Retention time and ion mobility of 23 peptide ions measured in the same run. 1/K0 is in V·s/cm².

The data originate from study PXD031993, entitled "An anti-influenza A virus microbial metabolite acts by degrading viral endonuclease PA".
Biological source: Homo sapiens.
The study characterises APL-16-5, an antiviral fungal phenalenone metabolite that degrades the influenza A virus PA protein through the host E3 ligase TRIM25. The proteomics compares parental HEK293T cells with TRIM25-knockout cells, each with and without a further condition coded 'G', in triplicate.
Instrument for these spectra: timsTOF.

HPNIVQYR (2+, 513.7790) RT 14.1 min; 1/K0 = 0.861
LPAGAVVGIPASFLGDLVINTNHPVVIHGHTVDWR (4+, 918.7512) RT 84.6 min; 1/K0 = 1.032
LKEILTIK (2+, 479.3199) RT 31.8 min; 1/K0 = 0.851
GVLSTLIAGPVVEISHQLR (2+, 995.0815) RT 82.2 min; 1/K0 = 1.308
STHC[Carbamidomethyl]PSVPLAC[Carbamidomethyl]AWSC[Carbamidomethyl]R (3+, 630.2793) RT 43.7 min; 1/K0 = 0.842
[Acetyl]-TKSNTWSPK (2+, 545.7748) RT 10.6 min; 1/K0 = 0.879
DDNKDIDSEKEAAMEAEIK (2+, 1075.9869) RT 30.5 min; 1/K0 = 1.192
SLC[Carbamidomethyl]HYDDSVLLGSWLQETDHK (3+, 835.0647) RT 67.4 min; 1/K0 = 1.087
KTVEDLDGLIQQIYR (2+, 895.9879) RT 71.6 min; 1/K0 = 1.114
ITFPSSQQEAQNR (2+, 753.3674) RT 26.6 min; 1/K0 = 1.017
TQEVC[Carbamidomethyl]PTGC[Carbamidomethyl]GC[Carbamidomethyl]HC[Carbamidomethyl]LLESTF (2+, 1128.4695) RT 54.7 min; 1/K0 = 1.223
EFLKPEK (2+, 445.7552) RT 13.5 min; 1/K0 = 0.815
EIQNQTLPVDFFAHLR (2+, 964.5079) RT 76.9 min; 1/K0 = 1.184
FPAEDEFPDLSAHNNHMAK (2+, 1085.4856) RT 42.4 min; 1/K0 = 1.214
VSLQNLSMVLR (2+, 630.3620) RT 69.1 min; 1/K0 = 0.954
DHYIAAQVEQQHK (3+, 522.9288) RT 12.9 min; 1/K0 = 0.847
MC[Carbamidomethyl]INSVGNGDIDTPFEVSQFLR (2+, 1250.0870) RT 83.9 min; 1/K0 = 1.281
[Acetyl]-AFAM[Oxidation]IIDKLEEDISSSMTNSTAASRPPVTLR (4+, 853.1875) RT 76.9 min; 1/K0 = 1.031
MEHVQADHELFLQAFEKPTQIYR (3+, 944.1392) RT 58.6 min; 1/K0 = 1.129
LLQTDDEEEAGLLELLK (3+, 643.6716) RT 83.1 min; 1/K0 = 0.933
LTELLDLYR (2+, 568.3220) RT 64.2 min; 1/K0 = 0.917
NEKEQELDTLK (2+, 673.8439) RT 15.3 min; 1/K0 = 1.004
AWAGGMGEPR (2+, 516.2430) RT 24.3 min; 1/K0 = 0.862